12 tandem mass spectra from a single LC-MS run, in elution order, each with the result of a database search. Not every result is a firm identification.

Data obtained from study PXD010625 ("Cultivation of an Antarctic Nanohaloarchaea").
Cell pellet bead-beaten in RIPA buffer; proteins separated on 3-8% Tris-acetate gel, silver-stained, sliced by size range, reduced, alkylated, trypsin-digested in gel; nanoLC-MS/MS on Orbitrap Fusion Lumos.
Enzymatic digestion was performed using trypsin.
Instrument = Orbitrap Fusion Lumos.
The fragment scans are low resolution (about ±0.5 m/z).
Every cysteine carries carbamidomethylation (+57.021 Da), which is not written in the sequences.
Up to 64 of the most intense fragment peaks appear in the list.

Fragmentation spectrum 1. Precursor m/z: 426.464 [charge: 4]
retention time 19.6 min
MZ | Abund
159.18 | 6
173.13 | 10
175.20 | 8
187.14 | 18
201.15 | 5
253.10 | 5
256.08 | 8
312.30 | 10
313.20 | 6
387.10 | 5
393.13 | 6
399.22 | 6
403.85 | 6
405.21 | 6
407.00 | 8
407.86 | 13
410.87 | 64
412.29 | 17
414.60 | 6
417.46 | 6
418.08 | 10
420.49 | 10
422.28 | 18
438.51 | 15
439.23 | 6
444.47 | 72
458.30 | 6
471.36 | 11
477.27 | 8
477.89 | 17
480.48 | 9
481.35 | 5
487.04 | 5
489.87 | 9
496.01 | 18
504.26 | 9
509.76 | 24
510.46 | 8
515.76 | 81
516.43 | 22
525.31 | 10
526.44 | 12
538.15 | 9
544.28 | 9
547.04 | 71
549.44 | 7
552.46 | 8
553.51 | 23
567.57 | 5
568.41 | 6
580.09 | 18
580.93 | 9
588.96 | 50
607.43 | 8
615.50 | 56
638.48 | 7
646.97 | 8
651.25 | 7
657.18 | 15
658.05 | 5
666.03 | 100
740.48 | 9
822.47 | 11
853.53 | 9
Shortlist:
1. GTDVTHNRPAENVHR | high
Residues whose order the peaks leave open: G1-T2, D3-V4, N7-R8, P9-N12
Marked peaks: y1 +R = 175.20, y2 +H = 312.30, y7 = 822.47, y9^2+ +NR = 547.04, y10^2+ +H = 615.50, y10^3+ = 410.87, y11^2+ +T = 666.03, y11^3+ = 444.47, y13^3+ +DV = 515.76, b2 +GT = 159.18, b12^2+ = 646.97, b3-H2O = 256.08, b10-H2O^2+ = 516.43, y8^2+ or b9^2+ = 489.87, y4 or b10^2+ = 525.31, prec-H2O^4+ = 422.28

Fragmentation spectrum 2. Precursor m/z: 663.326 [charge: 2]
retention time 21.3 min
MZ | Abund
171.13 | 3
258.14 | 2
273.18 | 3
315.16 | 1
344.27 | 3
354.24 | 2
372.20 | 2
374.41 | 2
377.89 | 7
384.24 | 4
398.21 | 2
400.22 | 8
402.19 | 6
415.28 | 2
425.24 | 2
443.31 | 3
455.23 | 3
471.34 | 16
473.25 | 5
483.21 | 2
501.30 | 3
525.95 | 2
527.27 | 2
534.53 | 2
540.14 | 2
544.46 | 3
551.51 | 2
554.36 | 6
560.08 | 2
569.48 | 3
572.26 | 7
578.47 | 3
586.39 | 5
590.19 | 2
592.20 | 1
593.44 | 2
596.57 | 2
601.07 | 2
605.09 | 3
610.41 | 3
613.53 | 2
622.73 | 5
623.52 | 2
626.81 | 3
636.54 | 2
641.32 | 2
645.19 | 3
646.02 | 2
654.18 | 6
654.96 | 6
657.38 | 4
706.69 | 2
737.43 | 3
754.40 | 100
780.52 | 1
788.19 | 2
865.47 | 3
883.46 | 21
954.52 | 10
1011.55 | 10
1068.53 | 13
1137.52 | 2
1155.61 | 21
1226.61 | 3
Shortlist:
1. VASGGAEPADAPAGR | high
Residues whose order the peaks leave open: P12-R15
Marked peaks: y4 = 400.22, y5 +A = 471.34, y6 +D = 586.39, y7 +A = 657.38, y8 +P = 754.40, y8^2+ = 377.89, y9 +E = 883.46, y10 +A = 954.52, y11 +G = 1011.55, y12 +G = 1068.53, y13 +S = 1155.61, y13^2+ = 578.47, y14 +A = 1226.61, b2 +VA = 171.13, b6 = 443.31, b7 +E = 572.26, y8-NH3 = 737.43, y9-H2O = 865.47, b5-H2O = 354.24, b7-H2O = 554.36, a5 = 344.27, a8 = 641.32

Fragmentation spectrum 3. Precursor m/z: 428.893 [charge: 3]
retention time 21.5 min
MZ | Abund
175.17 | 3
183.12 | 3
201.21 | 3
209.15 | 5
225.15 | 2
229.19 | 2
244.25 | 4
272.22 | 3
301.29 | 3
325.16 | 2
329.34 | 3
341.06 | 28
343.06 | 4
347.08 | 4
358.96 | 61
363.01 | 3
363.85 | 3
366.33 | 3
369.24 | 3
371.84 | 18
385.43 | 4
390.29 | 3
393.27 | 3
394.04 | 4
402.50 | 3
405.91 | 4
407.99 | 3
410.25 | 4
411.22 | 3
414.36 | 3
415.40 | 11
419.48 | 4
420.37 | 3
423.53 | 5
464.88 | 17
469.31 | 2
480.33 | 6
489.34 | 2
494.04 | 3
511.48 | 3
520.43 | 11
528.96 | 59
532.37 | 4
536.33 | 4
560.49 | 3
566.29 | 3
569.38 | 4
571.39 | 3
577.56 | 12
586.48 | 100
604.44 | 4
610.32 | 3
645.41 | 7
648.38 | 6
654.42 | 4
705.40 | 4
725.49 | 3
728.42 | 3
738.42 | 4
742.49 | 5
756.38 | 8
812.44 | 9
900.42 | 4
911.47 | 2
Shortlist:
1. AGAAGGASVGGSGLPR | medium
Marked peaks: y1 +R = 175.17, y5 = 528.96, y6 +G = 586.48, y8 +VG = 742.49, y8^2+ = 371.84, y9^2+ +S = 415.40, b11 = 756.38, y9-NH3 = 812.44, b10-H2O^2+ = 341.06

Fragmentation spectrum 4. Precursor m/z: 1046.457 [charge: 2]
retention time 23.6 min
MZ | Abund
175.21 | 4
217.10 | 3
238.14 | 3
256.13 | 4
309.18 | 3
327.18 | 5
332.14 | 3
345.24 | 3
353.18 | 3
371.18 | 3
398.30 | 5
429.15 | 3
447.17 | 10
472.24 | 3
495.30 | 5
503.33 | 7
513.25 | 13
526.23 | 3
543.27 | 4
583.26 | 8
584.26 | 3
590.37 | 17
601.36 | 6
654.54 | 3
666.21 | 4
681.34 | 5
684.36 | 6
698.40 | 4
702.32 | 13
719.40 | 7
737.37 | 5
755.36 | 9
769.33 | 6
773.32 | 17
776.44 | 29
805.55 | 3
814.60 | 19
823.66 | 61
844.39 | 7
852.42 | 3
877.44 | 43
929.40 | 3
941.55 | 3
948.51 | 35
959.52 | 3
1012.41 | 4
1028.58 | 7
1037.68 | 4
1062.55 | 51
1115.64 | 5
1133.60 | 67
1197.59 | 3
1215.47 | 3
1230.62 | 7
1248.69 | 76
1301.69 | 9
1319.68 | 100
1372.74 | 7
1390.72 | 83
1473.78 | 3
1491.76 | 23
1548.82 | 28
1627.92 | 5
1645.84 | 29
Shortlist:
1. TDDDPGTAADANATGESGTAVR | high
Residues whose order the peaks leave open: T1-D2, G18-T19, A20-V21
Marked peaks: y1 +R = 175.21, y3 +AV = 345.24, y5 +GT = 503.33, y6 +S = 590.37, y7 +E = 719.40, y8 +G = 776.44, y9 +T = 877.44, y10 +A = 948.51, y11 +N = 1062.55, y12 +A = 1133.60, y13 +D = 1248.69, y14 +A = 1319.68, y15 +A = 1390.72, y16 +T = 1491.76, y17 +G = 1548.82, y18 +P = 1645.84, y18^2+ = 823.66, b2 +TD = 217.10, b3 +D = 332.14, b4 +D = 447.17, b6 +PG = 601.36, b7 +T = 702.32, b8 +A = 773.32, b9 +A = 844.39, b10 +D = 959.52, b13 +ANA = 1215.47, y2-H2O = 256.13, y3-H2O = 327.18, y12-H2O = 1115.64, y13-H2O = 1230.62, y14-H2O = 1301.69, y15-H2O = 1372.74, y16-H2O = 1473.78, y16-H2O^2+ = 737.37, y18-H2O = 1627.92, y18-H2O^2+ = 814.60, b4-H2O = 429.15, b5-H2O = 526.23, b6-H2O = 583.26, b7-H2O = 684.36, b8-H2O = 755.36, b11-H2O = 1012.41, b13-H2O = 1197.59, prec-H2O^2+ = 1037.68

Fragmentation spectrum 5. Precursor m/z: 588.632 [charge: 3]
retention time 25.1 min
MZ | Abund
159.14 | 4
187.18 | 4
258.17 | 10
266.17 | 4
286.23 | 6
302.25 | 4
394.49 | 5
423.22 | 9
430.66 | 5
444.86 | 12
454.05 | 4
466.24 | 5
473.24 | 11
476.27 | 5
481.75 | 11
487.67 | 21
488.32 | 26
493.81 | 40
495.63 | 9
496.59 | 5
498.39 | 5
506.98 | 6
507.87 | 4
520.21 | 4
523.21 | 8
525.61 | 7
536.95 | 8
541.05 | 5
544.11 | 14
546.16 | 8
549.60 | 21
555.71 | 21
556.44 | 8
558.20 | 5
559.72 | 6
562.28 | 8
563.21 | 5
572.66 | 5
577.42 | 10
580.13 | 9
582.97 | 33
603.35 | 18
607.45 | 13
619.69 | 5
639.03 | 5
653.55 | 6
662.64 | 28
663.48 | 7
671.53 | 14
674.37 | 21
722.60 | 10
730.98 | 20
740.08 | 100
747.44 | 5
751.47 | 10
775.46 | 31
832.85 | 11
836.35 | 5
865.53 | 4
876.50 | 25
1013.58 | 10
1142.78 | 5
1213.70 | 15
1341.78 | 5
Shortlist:
1. VWHQAEHTTADLVTR | high
Residues whose order the peaks leave open: A5-E6, L12-R15
Marked peaks: y4 = 488.32, y5 +D = 603.35, y5^2+ = 302.25, y6 +A = 674.37, y7 +T = 775.46, y8 +T = 876.50, y9 +H = 1013.58, y11 +AE = 1213.70, y11^2+ = 607.45, y12 +Q = 1341.78, y12^2+ = 671.53, y13^2+ +H = 740.08, y13^3+ = 493.81, y14^2+ +W = 832.85, y14^3+ = 555.71, b2 +VW = 286.23, b3 +H = 423.22, b6 +QAE = 751.47, b7^2+ +H = 444.86, b8^2+ +T = 495.63, b11^2+ +TAD = 639.03, y9-H2O^2+ = 498.39, y13-H2O^2+ = 730.98, b9-H2O^2+ = 536.95, a4 = 523.21, a2 or y2-H2O = 258.17, prec-H2O^3+ = 582.97, Imm-W = 159.14

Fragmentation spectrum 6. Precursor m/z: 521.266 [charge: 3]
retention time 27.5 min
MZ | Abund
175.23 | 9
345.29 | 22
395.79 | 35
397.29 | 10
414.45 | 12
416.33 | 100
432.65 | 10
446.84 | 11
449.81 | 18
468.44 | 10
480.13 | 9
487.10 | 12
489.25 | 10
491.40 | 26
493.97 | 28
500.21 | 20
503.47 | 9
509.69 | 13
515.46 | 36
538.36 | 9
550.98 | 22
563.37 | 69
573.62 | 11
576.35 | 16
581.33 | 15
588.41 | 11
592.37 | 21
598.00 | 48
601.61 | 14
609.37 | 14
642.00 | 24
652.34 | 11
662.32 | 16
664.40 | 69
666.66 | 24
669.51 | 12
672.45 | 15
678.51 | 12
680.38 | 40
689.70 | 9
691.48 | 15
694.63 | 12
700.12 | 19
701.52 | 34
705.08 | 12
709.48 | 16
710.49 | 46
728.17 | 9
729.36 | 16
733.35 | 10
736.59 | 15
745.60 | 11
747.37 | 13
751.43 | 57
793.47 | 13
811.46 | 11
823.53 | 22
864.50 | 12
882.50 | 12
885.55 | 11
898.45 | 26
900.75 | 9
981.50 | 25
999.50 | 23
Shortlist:
1. AAAEHTVAM(ox)TFAVAR | high
Residues whose order the peaks leave open: A3-T6, V13-A14
Marked peaks: y1 +R = 175.23, y3 +VA = 345.29, y4 +A = 416.33, y5 +F = 563.37, y6 +T = 664.40, y7 +M(ox) = 811.46, y8 +A = 882.50, y13^2+ = 710.49, b6 = 581.33, b7 +V = 680.38, b8 +A = 751.43, b9 +M(ox) = 898.45, b9^2+ = 449.81, b10 +T = 999.50, b10^2+ = 500.21, b12^2+ +FA = 609.37, b14^2+ +VA = 694.63, y13-H2O^2+ = 701.52, b7-H2O = 662.32, y9^2+ or b10-H2O^2+ = 491.40, y9 or b10-H2O = 981.50, prec-H2O^3+ = 515.46

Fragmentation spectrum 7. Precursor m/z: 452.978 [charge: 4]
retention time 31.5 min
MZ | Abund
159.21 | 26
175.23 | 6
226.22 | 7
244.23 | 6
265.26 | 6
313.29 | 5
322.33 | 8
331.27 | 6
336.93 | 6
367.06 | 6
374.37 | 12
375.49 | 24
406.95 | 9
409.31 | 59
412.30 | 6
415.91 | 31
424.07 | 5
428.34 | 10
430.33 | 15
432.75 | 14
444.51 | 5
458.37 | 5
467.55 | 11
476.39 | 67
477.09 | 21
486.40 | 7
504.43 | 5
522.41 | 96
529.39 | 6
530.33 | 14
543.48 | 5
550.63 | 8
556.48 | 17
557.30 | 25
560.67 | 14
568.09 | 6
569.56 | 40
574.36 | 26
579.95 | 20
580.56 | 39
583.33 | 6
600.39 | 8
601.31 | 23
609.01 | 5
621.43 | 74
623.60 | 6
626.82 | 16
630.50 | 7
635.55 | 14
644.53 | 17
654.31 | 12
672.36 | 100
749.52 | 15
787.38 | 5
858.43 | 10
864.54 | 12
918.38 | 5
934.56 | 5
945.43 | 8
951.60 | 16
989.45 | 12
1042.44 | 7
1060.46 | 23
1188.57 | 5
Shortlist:
1. AAREEDWSDKVLSFR | high
Residues whose order the peaks leave open: R3-E4
Marked peaks: y1 +R = 175.23, y2 +F = 322.33, y3 +S = 409.31, y4 +L = 522.41, y5 +V = 621.43, y6 +K = 749.52, y6^2+ = 375.49, y7 +D = 864.54, y7^2+ = 432.75, y8 +S = 951.60, y8^2+ = 476.39, y9^2+ +W = 569.56, y10^2+ +D = 626.82, y13^3+ +REE = 556.48, b4 = 428.34, b5 +E = 557.30, b6 +D = 672.36, b6^2+ = 336.93, b7 +W = 858.43, b8 +S = 945.43, b9 +D = 1060.46, b10 +K = 1188.57, b11^2+ +V = 644.53, y8-NH3 = 934.56, b6-H2O = 654.31, b9-H2O = 1042.44, b11-H2O^2+ = 635.55, a5 = 529.39, y8-H2O^2+ or b12^3+ = 467.55, Imm-W = 159.21

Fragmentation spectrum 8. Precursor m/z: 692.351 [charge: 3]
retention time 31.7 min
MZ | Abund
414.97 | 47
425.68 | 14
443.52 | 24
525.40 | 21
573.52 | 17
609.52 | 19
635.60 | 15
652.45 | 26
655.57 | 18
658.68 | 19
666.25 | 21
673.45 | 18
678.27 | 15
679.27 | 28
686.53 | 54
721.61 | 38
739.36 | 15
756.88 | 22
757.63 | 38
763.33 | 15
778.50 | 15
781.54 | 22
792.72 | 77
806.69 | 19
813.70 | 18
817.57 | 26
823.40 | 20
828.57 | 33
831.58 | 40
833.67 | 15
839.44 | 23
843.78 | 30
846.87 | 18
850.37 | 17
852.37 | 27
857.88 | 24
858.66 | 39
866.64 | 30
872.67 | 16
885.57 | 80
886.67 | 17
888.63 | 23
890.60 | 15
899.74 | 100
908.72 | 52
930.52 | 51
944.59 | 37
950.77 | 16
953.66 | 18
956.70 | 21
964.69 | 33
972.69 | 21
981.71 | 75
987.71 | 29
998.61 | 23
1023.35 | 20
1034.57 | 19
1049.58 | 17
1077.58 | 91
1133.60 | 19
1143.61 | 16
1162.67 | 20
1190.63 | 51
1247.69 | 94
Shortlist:
1. IGEMERDVFIGHGAAMTLK | high
Residues whose order the peaks leave open: G2-E3, M4-D7, H12-G13, L18-K19
Marked peaks: y8 = 828.57, y9 +G = 885.57, y9^2+ = 443.52, y10 +I = 998.61, y11^2+ +F = 573.52, y16^2+ = 888.63, y18^2+ +GE = 981.71, b7 = 831.58, b8 +V = 930.52, b9 +F = 1077.58, b10 +I = 1190.63, b11 +G = 1247.69, b13^2+ +HG = 721.61, b14^2+ +A = 756.88, b15^2+ +A = 792.72, b16^2+ +M = 857.88, b17^2+ +T = 908.72, y7-H2O = 673.45, prec-H2O^3+ = 686.53, y9 M+1 = 886.67

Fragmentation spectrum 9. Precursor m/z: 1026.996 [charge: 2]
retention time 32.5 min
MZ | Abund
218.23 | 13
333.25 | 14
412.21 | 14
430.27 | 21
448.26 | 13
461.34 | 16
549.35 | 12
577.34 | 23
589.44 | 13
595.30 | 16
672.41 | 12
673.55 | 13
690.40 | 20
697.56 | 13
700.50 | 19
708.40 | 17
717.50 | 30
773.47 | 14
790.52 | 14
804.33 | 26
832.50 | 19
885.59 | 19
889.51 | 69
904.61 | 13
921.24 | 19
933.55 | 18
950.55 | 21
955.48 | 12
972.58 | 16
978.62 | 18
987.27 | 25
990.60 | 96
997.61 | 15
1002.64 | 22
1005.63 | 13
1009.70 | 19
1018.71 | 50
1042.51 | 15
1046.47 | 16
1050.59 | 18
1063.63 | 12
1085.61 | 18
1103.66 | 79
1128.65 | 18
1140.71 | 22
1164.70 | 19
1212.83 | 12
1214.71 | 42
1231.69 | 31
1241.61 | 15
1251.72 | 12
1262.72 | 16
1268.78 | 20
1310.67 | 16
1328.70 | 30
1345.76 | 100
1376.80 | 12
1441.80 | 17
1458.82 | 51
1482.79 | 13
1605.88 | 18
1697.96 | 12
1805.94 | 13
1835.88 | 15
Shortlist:
1. SGTSDFLNQLTGDQQKDAK | high
Residues whose order the peaks leave open: S1-T3, S4-D5, K16-D17, A18-K19
Marked peaks: y4 = 461.34, y5 +Q = 589.44, y6 +Q = 717.50, y7 +D = 832.50, y8 +G = 889.51, y9 +T = 990.60, y10 +L = 1103.66, y11 +Q = 1231.69, y12 +N = 1345.76, y12^2+ = 673.55, y13 +L = 1458.82, y14 +F = 1605.88, y16^2+ +SD = 904.61, b5 = 448.26, b6 +F = 595.30, b7 +L = 708.40, b9 +NQ = 950.55, b10 +L = 1063.63, b11 +T = 1164.70, b17 = 1835.88, y6-NH3 = 700.50, y9-H2O = 972.58, y10-H2O = 1085.61, y11-NH3 = 1214.71, y12-NH3 = 1328.70, y13-NH3 = 1441.80, b5-H2O = 430.27, b6-H2O = 577.34, b7-H2O = 690.40, b8-H2O = 804.33, b9-NH3 = 933.55, b10-NH3 = 1046.47, y2 or a3 = 218.23, b4 or y3 = 333.25

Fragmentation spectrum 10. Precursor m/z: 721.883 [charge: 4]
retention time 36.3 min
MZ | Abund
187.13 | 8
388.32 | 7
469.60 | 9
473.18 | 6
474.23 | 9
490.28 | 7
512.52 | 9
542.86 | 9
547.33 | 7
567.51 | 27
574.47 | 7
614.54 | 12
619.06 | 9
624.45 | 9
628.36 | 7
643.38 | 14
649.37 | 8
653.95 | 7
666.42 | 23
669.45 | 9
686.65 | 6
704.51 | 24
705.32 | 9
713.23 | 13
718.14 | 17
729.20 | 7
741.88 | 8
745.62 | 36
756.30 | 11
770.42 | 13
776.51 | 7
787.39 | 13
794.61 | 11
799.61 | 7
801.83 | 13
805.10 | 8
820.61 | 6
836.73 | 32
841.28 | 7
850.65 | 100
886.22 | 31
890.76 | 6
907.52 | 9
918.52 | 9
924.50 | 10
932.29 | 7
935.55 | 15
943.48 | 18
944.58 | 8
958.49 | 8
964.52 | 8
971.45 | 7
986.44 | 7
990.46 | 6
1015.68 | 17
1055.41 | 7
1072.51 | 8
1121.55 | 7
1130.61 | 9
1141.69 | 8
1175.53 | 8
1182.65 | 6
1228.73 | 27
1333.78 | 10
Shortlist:
1. TILGELNGGCVAPIGVSALVQGEHVHTR | fairly high
Residues whose order the peaks leave open: T1-N7, G8-C10, G15-V16, S17-A18, L19-E23, V25-R28
Marked peaks: y4 = 512.52, y5 +H = 649.37, y10 = 1175.53, y12 +SA = 1333.78, y14^2+ +GV = 745.62, y15^2+ +I = 801.83, y16^2+ +P = 850.65, y16^3+ = 567.51, y17^2+ +A = 886.22, y18^2+ +V = 935.55, y21^2+ +GGC = 1072.51, b16^2+ = 776.51, y11-H2O = 1228.73, a2 = 187.13, a8 = 770.42, y19^2+ or b10 = 1015.68

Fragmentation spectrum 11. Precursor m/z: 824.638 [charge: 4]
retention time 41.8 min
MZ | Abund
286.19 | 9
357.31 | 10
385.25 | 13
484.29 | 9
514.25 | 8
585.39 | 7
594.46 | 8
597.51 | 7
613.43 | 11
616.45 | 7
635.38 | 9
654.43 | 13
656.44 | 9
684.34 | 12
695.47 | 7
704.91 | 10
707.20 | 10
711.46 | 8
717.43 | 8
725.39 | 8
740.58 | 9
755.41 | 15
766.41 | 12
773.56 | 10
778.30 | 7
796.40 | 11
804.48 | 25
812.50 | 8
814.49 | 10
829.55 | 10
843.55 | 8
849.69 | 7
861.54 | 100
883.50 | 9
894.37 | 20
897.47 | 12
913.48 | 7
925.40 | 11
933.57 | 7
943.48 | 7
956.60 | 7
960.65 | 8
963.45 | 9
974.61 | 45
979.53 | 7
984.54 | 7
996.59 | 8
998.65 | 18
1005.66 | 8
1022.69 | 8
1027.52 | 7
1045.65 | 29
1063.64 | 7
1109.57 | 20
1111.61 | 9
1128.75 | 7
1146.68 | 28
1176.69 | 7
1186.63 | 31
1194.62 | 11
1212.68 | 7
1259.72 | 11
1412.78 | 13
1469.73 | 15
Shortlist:
1. RAEDYMQSAGIADSALFGPEPEFFVFDSAK | fairly high
Residues whose order the peaks leave open: R1-E3, D4-Y5, S8-G10, I11-D13, S14-F17, P19-E20, P21-E22, F23-K30
Marked peaks: y8 = 960.65, y10 +PE = 1186.63, y12 +PE = 1412.78, y12^2+ = 707.20, y13 +G = 1469.73, b3 +RAE = 357.31, b5 +DY = 635.38, b6 +M = 766.41, b7 +Q = 894.37, b10 +SAG = 1109.57, b13^2+ +IAD = 704.91, y7-NH3 = 796.40, y8-NH3 = 943.48, b8-H2O = 963.45, b18-H2O^2+ = 933.57, a11 = 1194.62

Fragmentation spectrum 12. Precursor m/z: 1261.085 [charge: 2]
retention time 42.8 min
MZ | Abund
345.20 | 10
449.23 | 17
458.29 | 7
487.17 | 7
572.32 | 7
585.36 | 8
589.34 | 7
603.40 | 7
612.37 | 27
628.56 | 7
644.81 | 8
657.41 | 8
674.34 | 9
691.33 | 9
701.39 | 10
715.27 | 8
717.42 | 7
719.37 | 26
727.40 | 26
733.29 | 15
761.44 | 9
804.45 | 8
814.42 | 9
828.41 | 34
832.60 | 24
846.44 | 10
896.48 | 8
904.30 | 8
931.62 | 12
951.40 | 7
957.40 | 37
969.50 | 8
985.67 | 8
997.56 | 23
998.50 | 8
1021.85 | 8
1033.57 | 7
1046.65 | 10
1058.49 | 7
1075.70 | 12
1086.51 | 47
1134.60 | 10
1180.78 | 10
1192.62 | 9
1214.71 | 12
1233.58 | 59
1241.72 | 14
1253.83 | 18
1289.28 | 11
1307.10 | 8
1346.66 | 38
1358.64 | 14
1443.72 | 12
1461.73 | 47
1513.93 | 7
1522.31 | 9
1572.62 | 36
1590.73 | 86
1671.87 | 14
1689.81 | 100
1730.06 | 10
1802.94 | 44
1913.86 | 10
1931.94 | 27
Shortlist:
1. AVGFSQEIVEDLFEETDYNSTK | high
Residues whose order the peaks leave open: A1-Q6, N19-K22
Marked peaks: y4 = 449.23, y5 +Y = 612.37, y6 +D = 727.40, y7 +T = 828.41, y8 +E = 957.40, y9 +E = 1086.51, y10 +F = 1233.58, y11 +L = 1346.66, y12 +D = 1461.73, y13 +E = 1590.73, y14 +V = 1689.81, y15 +I = 1802.94, y16 +E = 1931.94, b7 = 719.37, b8 +I = 832.60, b9 +V = 931.62, y12-H2O = 1443.72, y14-H2O = 1671.87, y16-H2O = 1913.86, b6-H2O = 572.32, b7-H2O = 701.39, b8-H2O = 814.42, a7 = 691.33, a8 = 804.45